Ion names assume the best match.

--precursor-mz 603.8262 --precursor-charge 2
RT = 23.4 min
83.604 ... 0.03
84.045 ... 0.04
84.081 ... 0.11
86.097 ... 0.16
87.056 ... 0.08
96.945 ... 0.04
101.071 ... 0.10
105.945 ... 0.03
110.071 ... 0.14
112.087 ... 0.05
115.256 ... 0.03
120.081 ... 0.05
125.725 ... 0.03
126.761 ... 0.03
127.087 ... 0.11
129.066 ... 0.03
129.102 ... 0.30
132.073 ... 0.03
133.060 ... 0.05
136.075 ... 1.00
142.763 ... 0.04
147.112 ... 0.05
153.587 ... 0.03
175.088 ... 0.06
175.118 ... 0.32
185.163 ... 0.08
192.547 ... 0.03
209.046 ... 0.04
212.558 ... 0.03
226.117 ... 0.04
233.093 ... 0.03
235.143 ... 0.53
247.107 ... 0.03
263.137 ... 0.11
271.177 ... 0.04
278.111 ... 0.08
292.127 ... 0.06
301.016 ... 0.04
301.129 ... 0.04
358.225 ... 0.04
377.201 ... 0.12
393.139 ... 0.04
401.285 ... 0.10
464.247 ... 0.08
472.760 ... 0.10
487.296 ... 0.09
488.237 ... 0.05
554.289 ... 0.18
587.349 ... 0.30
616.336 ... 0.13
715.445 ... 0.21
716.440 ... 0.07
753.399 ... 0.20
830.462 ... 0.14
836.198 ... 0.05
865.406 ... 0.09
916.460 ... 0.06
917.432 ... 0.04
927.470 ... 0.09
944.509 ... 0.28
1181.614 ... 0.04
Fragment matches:
175.12 → y1
401.29 → y3
587.35 → y5
715.45 → y6
358.23 → y6^2+
830.46 → y7
944.51 → y8
472.76 → y8^2+
554.29 → y9^2+
263.14 → b2
271.18 → y2-NH3
464.25 → y8-NH3^2+
235.14 → a2
278.11 → int(YN)
393.14 → int(YND)
84.05 → immonium E-H2O
84.08 → immonium K-NH3
86.10 → immonium L/I
87.06 → immonium N
112.09 → immonium R-NH3
136.08 → immonium Y
Matches:
  VYNDKGELLR, very high, 99%
Mods: none | Formula: C53H87N15O17 | Calculated monoisotopic mass: 1205.6404 Da | Bond coverage: 7 of 9 | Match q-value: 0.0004 | Source protein: Peptidase C14 caspase domain-containing protein (NITMOv2_3684, A0A0K2GGK9) | Protein positions: 144-153

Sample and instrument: This sample is of Nitrospira moscoviensis origin. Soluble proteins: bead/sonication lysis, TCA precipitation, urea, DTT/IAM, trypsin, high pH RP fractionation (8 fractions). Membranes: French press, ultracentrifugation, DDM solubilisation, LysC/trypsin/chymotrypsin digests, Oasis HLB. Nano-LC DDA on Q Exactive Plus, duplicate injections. Sample details: run type: fraction series; strain: M-1; genome: NZ_CP011801.1; material: cells; medium: NOB mineral salts medium with nitrite; setting: membrane bioreactor, steady state; extract: soluble protein fraction, high pH reversed-phase fractionated; fraction: high pH fraction 3. The proteins underwent trypsin digestion.